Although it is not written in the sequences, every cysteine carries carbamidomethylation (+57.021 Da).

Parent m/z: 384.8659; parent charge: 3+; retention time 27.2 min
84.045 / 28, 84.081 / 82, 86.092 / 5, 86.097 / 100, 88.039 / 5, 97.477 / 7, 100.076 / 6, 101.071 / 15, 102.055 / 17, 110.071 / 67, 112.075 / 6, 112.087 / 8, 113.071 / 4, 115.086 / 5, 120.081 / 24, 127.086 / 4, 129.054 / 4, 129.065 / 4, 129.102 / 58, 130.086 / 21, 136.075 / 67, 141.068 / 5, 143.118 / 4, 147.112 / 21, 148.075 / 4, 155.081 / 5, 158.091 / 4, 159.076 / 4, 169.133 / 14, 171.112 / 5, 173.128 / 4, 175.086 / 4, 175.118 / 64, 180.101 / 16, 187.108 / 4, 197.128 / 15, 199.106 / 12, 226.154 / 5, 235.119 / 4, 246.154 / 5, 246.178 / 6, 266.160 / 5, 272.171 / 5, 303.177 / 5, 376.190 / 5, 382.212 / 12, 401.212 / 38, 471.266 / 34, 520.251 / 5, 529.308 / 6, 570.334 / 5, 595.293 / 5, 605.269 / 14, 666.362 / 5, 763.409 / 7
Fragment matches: 86.097: imm L/I | 84.081: imm K-NH3 | 110.071: imm H | 175.118: y1 | 401.212: y3 | 84.045: imm E-H2O | 102.055: imm E | 197.128: b2-CH4SO | 382.212: y6++ | 112.087: imm R-NH3 | 763.409: y6 | 529.308: y4 | 520.251: y8++ | 666.362: y5 | 158.091: y1-NH3
Peptide candidates:
1. LM(+15.99)EPHKPER: 0.99
PTMs: oxidation on M2
Formula: C49H81N15O15S
Precursor mass error: +0.1 ppm
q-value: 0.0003
Taxon: Mus musculus
Measured neutral mass: 1151.576 Da
Stretches of unproven order: M2-E3, P7-E8

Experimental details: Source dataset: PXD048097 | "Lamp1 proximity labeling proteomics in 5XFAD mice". The sample analysed here came from Mus musculus. Conditions of this sample: treatment: proximity labeling with Lamp1 bait. Protease for the digest: trypsin. These are HCD spectra acquired on Q Exactive.